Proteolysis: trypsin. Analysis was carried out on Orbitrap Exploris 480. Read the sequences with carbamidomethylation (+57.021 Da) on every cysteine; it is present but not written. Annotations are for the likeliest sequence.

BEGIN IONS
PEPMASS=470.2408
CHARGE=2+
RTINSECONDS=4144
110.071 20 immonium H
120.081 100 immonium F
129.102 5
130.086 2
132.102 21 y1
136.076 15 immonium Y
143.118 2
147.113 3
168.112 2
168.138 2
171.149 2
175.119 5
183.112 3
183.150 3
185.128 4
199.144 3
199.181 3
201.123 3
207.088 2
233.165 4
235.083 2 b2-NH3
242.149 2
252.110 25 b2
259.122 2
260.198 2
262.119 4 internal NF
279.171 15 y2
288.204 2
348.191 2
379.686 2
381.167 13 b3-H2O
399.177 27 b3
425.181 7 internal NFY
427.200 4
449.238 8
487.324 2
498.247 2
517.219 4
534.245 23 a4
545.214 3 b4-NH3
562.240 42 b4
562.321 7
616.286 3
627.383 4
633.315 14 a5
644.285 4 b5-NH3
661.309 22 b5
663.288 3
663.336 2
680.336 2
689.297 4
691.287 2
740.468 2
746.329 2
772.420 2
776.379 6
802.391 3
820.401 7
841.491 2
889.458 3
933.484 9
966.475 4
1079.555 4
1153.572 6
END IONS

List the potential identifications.
1. HNFYVFL | good